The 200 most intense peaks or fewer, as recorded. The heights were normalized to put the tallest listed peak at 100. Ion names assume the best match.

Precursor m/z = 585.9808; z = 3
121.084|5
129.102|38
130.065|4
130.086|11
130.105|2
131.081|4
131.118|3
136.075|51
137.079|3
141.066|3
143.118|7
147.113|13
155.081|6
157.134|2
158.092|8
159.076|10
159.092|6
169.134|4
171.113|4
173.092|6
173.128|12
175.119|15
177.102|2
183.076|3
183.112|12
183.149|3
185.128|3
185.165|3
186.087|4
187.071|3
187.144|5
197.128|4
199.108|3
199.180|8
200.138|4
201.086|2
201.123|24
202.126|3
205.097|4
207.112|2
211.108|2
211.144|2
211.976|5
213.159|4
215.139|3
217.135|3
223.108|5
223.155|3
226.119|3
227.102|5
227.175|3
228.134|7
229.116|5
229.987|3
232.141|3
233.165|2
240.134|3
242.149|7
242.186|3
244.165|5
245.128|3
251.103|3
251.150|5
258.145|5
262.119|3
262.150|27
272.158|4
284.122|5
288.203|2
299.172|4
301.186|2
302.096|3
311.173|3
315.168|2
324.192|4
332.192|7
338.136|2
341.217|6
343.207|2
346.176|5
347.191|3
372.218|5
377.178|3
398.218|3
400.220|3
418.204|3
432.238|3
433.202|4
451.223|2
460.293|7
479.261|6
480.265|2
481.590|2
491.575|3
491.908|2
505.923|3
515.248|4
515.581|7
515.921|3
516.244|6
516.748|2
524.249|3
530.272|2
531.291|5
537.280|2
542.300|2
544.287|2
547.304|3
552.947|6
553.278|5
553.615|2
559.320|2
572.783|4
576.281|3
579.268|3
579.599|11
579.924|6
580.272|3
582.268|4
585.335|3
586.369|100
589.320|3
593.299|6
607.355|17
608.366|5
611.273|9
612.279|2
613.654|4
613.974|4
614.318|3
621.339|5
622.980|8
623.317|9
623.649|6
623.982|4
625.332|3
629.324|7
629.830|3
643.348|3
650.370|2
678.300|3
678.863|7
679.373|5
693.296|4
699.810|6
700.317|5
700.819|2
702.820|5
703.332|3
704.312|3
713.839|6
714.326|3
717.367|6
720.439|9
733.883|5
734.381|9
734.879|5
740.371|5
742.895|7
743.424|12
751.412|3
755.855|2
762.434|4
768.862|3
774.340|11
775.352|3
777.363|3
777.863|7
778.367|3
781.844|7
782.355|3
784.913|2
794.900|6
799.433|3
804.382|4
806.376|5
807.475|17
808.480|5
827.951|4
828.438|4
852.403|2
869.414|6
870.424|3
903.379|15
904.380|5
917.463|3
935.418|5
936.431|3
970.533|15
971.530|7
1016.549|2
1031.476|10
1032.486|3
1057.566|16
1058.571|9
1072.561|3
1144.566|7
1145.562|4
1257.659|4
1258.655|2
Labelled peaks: a2 131.081, Imm-Y 136.075, Imm-Y 13C 137.079, b2-H2O 141.066, y1-NH3 158.092, b2 159.076, y1 175.119, a3 244.165, y2-NH3 245.128, y2 262.150, b3 272.158, int(GIQ) 299.172, int(IQV) 341.217, y3 377.178, b4 400.220, y8++ 516.244, y8++ 13C 516.748, y4 524.249, y9++ 572.783, y5 611.273, y5 13C 612.279, y10++ 629.324, y10++ 13C 629.830, y11++ 678.863, y12-H2O++ 733.883, y12-NH3++ 734.381, y12-NH3++ 13C 734.879, y12++ 742.895, y6 774.340, y13++ 799.433, y14++ 827.951, y7 903.379, y7 13C 904.380, y8 1031.476, y8 13C 1032.486, y9 1144.566, y9 13C 1145.562, y10 1257.659, y10 13C 1258.655
Rank 1: TGIQVLLKEYSFDSR (99%)
PTMs: none
Formula: C79H126N20O25
Monoisotopic mass: 1754.9203 Da
Error: +0.2 ppm
Matched intensity: 24%
Bonds covered: 14 of 14
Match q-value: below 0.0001

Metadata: Species in the dataset: Homo sapiens and Mus musculus. Protease used: trypsin. The instrument in this experiment was Q Exactive.